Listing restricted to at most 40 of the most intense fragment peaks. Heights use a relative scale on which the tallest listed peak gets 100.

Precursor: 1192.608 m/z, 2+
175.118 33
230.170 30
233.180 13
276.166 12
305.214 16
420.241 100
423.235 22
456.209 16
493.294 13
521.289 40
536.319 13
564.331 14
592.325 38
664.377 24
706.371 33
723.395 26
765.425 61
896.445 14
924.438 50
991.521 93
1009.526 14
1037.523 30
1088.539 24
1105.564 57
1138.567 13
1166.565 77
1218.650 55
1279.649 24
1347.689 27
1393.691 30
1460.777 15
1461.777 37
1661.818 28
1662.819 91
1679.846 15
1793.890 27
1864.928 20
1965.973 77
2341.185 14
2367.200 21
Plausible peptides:
  [+304.2071]-DTANW[+31.9898]LEINPETGAIFTR (prob. 0.90)
Modifications: a TMTpro tag on the N-terminus and dioxidation on W5
Explained intensity: 73%
Bond coverage: 15 of 17
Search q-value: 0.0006
Observed mass: 2383.201 Da
Residues the ladder does not order: P10-E11, G13-A14
Explained peaks: y1 at 175.12 | y2 at 276.17 | tag ion at 305.21 | b1 at 420.24 | y3 at 423.24 | PETGA internal at 456.21 | a2 at 493.29 | b2 at 521.29 | y4 at 536.32 | a3 at 564.33 | b3 at 592.33 | y6 at 664.38 | b4 at 706.37 | y7 at 765.43 | a5 at 896.45 | b5 at 924.44 | y9 at 991.52 | a6 at 1009.53 | b6 at 1037.52 | y10-NH3 at 1088.54 | y10 at 1105.56 | a7 at 1138.57 | b7 at 1166.57 | y11 at 1218.65 | b8 at 1279.65 | y12 at 1347.69 | b9 at 1393.69 | y13 at 1460.78 | y14-NH3 at 1661.82

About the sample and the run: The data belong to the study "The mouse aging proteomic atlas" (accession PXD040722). Biological source: Mus musculus. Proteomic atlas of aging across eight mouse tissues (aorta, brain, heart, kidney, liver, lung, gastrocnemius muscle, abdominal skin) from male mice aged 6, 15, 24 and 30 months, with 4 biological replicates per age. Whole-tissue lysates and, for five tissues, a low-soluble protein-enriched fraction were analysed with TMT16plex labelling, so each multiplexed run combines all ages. Sample conditions: strain: C57BL/6J; genotype: wild type; mixed in run: ages 6, 15, 24 and 30 months. The proteins were cleaved with trypsin. Analysis was carried out on Orbitrap Fusion Lumos.